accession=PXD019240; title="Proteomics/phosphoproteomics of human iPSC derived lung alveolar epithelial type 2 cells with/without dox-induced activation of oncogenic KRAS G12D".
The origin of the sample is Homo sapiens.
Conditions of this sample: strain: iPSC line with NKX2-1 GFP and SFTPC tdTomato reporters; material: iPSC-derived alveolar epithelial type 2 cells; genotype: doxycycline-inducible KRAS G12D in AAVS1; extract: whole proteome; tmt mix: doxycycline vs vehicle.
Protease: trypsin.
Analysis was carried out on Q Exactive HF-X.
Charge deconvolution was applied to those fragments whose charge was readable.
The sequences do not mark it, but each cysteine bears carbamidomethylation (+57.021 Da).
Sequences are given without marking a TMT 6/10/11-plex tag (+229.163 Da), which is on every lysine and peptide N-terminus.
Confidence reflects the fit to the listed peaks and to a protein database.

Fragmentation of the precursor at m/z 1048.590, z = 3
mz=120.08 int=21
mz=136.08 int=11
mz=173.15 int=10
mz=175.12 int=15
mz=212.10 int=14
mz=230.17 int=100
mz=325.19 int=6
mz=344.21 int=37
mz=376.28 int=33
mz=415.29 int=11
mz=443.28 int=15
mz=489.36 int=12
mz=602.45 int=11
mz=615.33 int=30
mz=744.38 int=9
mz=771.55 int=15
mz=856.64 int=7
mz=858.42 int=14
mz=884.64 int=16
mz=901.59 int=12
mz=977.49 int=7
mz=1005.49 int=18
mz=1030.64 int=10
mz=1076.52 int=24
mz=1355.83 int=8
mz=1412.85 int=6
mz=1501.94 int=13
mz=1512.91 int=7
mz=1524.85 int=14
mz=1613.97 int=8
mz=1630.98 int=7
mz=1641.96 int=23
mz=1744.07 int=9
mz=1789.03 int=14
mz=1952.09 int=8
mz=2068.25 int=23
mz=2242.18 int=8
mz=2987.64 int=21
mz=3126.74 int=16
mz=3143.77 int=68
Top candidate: NVGDEGGFAPNILENKEGLELLK
Match confidence: 99%
PTMs: only the fixed ones; Formula: C132[13C]12H234N31[15N]3O43; Bond coverage: 15 of 22; Source protein: Alpha-enolase (ENO1, P06733); Position in protein: 206-228; Protein's organism: Homo sapiens; Measured neutral mass: 3142.748 Da
Interpreted peaks:
mz=120.08 int=21 immonium F
mz=136.08 int=11 unknown
mz=173.15 int=10 unknown
mz=175.12 int=15 unknown
mz=212.10 int=14 int(PN)
mz=230.17 int=100 whole tag
mz=325.19 int=6 int(PNI)
mz=344.21 int=37 b1
mz=376.28 int=33 y1
mz=415.29 int=11 a2
mz=443.28 int=15 b2
mz=489.36 int=12 y2
mz=602.45 int=11 y3
mz=615.33 int=30 b4
mz=744.38 int=9 b5
mz=771.55 int=15 unknown
mz=856.64 int=7 unknown
mz=858.42 int=14 b7
mz=884.64 int=16 unknown
mz=901.59 int=12 y6
mz=977.49 int=7 a8
mz=1005.49 int=18 b8
mz=1030.64 int=10 y7
mz=1076.52 int=24 b9
mz=1355.83 int=8 unknown
mz=1412.85 int=6 unknown
mz=1501.94 int=13 y9
mz=1512.91 int=7 unknown
mz=1524.85 int=14 unknown
mz=1613.97 int=8 y10-NH3
mz=1630.98 int=7 y10
mz=1641.96 int=23 unknown
mz=1744.07 int=9 y11
mz=1789.03 int=14 unknown
mz=1952.09 int=8 unknown
mz=2068.25 int=23 y14
mz=2242.18 int=8 unknown
mz=2987.64 int=21 unknown
mz=3126.74 int=16 unknown
mz=3143.77 int=68 precursor